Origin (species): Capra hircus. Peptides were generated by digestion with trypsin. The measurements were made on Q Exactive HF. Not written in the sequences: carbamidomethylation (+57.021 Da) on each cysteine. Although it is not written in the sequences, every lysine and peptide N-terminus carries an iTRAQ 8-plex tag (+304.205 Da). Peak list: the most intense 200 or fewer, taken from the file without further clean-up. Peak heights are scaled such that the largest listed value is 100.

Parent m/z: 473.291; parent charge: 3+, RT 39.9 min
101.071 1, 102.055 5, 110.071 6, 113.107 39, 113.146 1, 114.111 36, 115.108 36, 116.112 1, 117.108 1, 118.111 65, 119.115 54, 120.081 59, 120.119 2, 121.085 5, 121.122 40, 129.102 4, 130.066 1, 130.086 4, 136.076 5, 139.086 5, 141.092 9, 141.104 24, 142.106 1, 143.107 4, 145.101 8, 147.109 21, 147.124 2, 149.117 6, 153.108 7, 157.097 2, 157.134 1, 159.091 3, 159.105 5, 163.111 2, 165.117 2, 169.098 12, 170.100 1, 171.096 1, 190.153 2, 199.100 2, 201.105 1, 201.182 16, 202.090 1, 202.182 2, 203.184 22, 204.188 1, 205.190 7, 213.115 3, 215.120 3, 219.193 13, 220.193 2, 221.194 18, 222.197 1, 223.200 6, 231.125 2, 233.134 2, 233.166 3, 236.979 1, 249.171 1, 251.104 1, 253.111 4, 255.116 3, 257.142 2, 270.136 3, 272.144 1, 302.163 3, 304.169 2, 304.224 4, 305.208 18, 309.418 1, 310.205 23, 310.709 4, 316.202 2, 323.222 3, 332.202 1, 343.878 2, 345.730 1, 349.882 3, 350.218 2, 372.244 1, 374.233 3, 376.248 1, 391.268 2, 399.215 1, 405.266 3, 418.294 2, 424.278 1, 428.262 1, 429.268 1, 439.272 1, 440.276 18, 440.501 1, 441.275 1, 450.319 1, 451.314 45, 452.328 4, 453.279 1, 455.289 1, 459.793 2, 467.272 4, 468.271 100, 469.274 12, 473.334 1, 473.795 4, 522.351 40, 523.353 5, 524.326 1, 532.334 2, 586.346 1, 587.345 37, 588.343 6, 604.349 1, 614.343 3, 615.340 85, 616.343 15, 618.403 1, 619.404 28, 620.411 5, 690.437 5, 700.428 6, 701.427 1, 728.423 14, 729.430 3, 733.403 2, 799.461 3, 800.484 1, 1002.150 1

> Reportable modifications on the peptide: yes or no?
No modification to report.

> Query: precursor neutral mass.
1416.851 Da; that is (m/z − 1.00728) times 3.

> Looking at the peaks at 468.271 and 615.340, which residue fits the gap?
Gap 147.069: phenylalanine (F), residue mass 147.068.

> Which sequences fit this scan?
YFIAPAK
Assignment confidence: very high, 99%

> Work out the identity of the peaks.
b1 = 468.271, b2 = 615.340, reporter = 118.111, reporter = 119.115, y1 = 451.314, reporter = 121.122, y2 = 522.351, reporter = 113.107, a2 = 587.345, reporter = 114.111, reporter = 115.108, y3 = 619.404, y3^2+ = 310.205, a1 = 440.276, tag ion = 305.208, b2 iso1 = 616.343, b3 = 728.423, b1 iso1 = 469.274, internal-AP = 169.098, a2 iso1 = 588.343, a3 = 700.428, y4 = 690.437, y2 iso1 = 523.353, y3 iso1 = 620.411, immonium Y = 136.076, y3^2+ iso1 = 310.709, b3 iso1 = 729.430, b4 = 799.461, reporter = 120.119, reporter = 117.108, reporter = 116.112, a3 iso1 = 701.427, internal-AP iso1 = 170.100

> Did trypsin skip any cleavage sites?
Missed cleavages: none.

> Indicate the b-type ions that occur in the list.
b1, b2, b3 and b4.

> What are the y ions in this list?
y1, y2, y3 and y4.

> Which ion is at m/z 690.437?
Assignment for m/z 690.437: y4, i.e. the last 4 residues (APAK), charge 1+.